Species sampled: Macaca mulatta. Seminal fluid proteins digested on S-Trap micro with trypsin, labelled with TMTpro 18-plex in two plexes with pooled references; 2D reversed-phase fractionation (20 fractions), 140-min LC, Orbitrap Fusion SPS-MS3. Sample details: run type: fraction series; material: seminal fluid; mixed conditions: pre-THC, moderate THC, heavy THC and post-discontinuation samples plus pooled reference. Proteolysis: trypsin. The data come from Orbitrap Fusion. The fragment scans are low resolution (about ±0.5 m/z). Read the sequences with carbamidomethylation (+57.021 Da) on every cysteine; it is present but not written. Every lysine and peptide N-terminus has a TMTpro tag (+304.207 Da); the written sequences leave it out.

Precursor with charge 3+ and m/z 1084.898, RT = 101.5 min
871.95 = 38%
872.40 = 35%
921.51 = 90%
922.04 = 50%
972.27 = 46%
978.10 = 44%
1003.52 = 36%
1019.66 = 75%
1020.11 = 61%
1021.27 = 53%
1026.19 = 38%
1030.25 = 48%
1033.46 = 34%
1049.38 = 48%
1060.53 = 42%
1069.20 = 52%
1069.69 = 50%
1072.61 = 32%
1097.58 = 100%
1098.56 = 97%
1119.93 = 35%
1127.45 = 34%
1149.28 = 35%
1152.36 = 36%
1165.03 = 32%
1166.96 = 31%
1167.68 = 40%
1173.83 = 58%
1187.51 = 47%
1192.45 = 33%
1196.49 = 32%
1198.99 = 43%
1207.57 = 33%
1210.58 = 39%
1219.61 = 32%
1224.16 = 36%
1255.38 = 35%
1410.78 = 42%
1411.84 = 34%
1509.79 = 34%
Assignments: {"y9": 1097.58, "y10 +V": 1196.49, "y12 +IT": 1410.78, "y13 +V": 1509.79, "b14²⁺": 871.95, "b15²⁺ +V": 921.51, "b16²⁺ +I": 978.10, "y12 iso1": 1411.84}
Candidate: ETAEAFLGHPVTNAVITVPAYFNDSQR as its M+1 isotope
P(correct): 0.55
Observed mass: 3251.672 Da (M+1 peak)